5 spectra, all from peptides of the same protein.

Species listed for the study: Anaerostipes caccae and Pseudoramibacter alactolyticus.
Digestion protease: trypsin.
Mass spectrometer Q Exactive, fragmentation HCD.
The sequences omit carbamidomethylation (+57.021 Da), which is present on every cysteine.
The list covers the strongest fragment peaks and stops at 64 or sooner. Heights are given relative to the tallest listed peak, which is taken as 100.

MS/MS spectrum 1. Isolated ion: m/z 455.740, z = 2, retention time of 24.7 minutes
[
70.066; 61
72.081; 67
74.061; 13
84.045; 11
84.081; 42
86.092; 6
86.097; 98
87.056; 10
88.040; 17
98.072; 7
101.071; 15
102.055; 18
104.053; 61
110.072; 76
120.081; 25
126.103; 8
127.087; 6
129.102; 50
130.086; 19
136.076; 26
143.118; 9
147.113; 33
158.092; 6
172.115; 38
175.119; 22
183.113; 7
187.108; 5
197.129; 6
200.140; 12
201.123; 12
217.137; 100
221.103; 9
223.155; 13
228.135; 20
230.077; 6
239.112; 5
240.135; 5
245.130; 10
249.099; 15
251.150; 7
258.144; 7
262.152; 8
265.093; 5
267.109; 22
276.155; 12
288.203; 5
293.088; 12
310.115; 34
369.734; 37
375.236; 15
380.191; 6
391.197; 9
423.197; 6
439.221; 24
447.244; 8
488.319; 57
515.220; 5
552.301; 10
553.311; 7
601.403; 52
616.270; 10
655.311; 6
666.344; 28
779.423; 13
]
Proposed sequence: MINLYEK
Match confidence: confident
Labelled peaks:
84.045 → imm E-H2O
84.081 → imm K-NH3
86.097 → imm L/I
87.056 → imm N
102.055 → imm E
104.053 → imm M
129.102 → y1-H2O
130.086 → y1-NH3
136.076 → imm Y
147.113 → y1
217.137 → a2
245.130 → b2
258.144 → y2-H2O
276.155 → y2
391.197 → NLY internal
439.221 → y3
552.301 → y4
666.344 → y5
779.423 → y6

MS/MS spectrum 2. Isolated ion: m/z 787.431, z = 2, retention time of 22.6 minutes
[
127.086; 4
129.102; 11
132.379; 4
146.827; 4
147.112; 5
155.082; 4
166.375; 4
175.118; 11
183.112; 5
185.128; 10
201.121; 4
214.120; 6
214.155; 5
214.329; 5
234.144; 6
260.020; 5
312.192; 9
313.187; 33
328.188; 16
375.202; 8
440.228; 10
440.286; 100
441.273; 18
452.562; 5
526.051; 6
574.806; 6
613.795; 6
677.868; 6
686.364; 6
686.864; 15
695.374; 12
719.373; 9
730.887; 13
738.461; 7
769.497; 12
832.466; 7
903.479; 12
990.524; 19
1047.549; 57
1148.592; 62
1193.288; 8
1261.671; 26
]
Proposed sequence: LAQLTGSALSKEEAR
Match confidence: confident
Labelled peaks:
175.118 → y1
185.128 → b2
313.187 → b3
375.202 → y3
574.806 → y11++
686.364 → y13-H2O++
686.864 → y13-NH3++
695.374 → y13++
719.373 → y6
730.887 → y14++
832.466 → y7
903.479 → y8
990.524 → y9
1047.549 → y10
1148.592 → y11
1261.671 → y12

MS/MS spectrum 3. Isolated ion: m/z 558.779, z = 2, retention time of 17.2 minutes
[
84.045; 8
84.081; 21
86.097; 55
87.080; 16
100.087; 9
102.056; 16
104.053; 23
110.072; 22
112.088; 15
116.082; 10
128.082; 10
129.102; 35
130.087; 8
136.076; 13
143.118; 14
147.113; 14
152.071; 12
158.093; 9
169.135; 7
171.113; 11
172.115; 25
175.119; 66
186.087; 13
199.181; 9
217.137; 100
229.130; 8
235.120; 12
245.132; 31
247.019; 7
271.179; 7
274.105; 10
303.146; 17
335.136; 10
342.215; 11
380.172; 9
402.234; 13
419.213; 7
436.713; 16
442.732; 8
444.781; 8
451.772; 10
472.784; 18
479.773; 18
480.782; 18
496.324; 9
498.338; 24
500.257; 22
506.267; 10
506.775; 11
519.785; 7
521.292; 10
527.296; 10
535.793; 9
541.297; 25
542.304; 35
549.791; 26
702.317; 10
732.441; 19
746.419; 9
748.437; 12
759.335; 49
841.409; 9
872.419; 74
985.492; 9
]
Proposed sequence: MILGSDSHTR
Match confidence: confident
Labelled peaks:
86.097 → imm L/I
104.053 → imm M
110.072 → imm H
112.088 → imm R-NH3
143.118 → LG-CO internal
158.093 → y1-NH3
171.113 → LG internal
175.119 → y1
217.137 → a2
245.132 → b2
380.172 → y7++
436.713 → y8++
500.257 → y4
702.317 → y6
759.335 → y7
872.419 → y8

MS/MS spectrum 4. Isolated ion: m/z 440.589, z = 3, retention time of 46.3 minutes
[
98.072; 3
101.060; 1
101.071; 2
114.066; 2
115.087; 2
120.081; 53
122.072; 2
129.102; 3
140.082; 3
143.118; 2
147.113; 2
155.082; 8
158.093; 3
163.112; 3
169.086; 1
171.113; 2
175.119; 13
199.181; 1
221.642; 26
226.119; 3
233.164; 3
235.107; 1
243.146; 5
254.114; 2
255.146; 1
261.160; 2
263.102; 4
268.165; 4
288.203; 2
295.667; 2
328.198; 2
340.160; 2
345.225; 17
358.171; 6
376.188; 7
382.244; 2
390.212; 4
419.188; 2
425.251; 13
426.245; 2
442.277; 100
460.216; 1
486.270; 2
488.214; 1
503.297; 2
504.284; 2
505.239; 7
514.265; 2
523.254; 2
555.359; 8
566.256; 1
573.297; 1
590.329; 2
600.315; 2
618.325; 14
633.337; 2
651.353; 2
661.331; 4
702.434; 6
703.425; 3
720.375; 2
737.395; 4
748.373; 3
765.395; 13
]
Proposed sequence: NKDFLFLPGIR
Match confidence: confident
Labelled peaks:
120.081 → imm F
143.118 → GI-CO internal
155.082 → PG internal
158.093 → y1-NH3
171.113 → GI internal
175.119 → y1
221.642 → y4++
226.119 → b2-NH3
233.164 → FL-CO internal
235.107 → DF-CO internal
243.146 → b2
261.160 → FL internal
263.102 → DF internal
268.165 → LPG internal
288.203 → y2
328.198 → y3-NH3
340.160 → b3-H2O
345.225 → y3
358.171 → b3
376.188 → DFL internal
425.251 → y4-NH3
442.277 → y4
488.214 → b4-NH3
504.284 → KDFL internal
505.239 → b4
523.254 → DFLF internal
555.359 → y5
590.329 → a5
600.315 → b5-H2O
618.325 → b5
702.434 → y6
737.395 → a6
748.373 → b6-NH3
765.395 → b6

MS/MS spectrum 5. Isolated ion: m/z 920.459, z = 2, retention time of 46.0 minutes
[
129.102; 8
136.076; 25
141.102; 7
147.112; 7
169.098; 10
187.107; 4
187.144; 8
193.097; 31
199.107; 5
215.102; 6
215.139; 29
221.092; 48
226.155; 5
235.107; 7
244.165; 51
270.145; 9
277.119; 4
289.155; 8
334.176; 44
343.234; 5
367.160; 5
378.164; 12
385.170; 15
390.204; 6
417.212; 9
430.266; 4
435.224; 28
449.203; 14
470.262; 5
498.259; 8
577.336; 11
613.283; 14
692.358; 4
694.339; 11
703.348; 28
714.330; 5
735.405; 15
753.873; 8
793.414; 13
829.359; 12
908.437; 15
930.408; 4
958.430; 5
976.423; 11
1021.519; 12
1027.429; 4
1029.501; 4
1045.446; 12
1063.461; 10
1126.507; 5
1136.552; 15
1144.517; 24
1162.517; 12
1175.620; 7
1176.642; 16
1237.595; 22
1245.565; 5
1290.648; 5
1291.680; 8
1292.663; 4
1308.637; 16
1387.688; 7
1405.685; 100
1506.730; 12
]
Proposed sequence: GYLTPATDIDTDFSVPK
Match confidence: confident
Labelled peaks:
129.102 → y1-H2O
136.076 → imm Y
141.102 → PA-CO internal
147.112 → y1
169.098 → PA internal
187.107 → SV internal
187.144 → LT-CO internal
193.097 → a2
199.107 → TP internal
215.139 → LT internal
221.092 → b2
226.155 → y2-H2O
235.107 → FS internal
244.165 → y2
270.145 → TPA internal
334.176 → b3
343.234 → y3
385.170 → PATD internal
417.212 → b4-H2O
430.266 → y4
435.224 → b4
449.203 → DFSV internal
498.259 → PATDI internal
577.336 → y5
613.283 → PATDID internal
692.358 → y6
694.339 → y13-H2O++
703.348 → y13++
753.873 → y14++
793.414 → y7
908.437 → y8
1021.519 → y9
1136.552 → y10
1237.595 → y11
1245.565 → b12-H2O
1308.637 → y12
1405.685 → y13
1506.730 → y14

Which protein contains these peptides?
Aconitase domain protein (ANACAC_01202, B0MCB1, Anaerostipes caccae).

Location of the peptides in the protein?
MINLYEK (1-7), LAQLTGSALSKEEAR (26-40), MILGSDSHTR (151-160), GYLTPATDIDTDFSVPK (484-500), NKDFLFLPGIR (701-711).

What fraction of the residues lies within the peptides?
The protein has 762 residues and they cover 60 of them (8%).